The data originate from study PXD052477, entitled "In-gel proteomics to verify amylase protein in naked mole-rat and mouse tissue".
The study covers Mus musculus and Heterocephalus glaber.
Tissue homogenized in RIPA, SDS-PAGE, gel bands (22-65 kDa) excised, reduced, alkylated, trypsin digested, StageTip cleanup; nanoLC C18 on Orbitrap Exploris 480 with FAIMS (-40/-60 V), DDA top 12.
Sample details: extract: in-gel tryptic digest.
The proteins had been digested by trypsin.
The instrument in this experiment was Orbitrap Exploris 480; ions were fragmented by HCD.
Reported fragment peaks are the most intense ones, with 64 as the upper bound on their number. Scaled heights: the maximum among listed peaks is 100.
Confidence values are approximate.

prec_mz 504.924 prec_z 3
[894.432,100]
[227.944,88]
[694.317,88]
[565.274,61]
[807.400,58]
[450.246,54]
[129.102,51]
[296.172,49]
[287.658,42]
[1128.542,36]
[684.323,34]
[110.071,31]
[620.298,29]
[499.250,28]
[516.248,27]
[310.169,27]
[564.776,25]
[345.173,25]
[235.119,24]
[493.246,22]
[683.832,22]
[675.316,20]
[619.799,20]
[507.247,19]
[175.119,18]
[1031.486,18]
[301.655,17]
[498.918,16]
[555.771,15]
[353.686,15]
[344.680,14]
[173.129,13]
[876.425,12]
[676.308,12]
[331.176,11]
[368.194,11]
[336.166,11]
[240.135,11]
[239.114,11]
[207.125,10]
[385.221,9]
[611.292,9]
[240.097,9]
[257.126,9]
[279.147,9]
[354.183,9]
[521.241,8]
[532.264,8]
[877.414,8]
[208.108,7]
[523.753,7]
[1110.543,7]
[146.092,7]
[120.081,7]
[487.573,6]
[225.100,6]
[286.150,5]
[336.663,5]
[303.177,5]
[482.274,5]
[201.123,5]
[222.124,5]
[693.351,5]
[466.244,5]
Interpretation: KQQPHSLEDFQR (near certain)
Modified residues: none | Matched intensity: 71% | Protein: 3-hydroxyacyl-CoA dehydrogenase type-2 (Hsd17b10, G5BAY5) | Protein positions: 105-116 | Species: Heterocephalus glaber
Peak annotations:
894.432 y7
694.317 y5
565.274 y4
807.400 y6
450.246 y3
1128.542 y9
684.323 y11-NH3(2+)
110.071 immonium H
620.298 y10-NH3(2+)
499.250 precursor-NH3(3+)
516.248 y8(2+)
310.169 b5(2+)
564.776 y9(2+)
345.173 b6-NH3(2+)
235.119 int(PH)
683.832 y11-H2O(2+)
619.799 y10-H2O(2+)
507.247 y8-H2O(2+)
175.119 y1
1031.486 y8
301.655 b5-NH3(2+)
498.918 precursor-H2O(3+)
555.771 y9-H2O(2+)
353.686 b6(2+)
344.680 b6-H2O(2+)
173.129 int(SL-CO)
876.425 y7-H2O
676.308 y5-H2O
368.194 b3-NH3
240.135 b2-NH3
207.125 int(PH-CO)
385.221 b3
257.126 int(QQ)
532.264 b9(2+)
877.414 y7-NH3
523.753 b9-NH3(2+)
1110.543 y9-H2O
120.081 b2-H2O(2+)
225.100 int(HS)
286.150 y2-NH3
303.177 y2
482.274 b4
201.123 int(SL)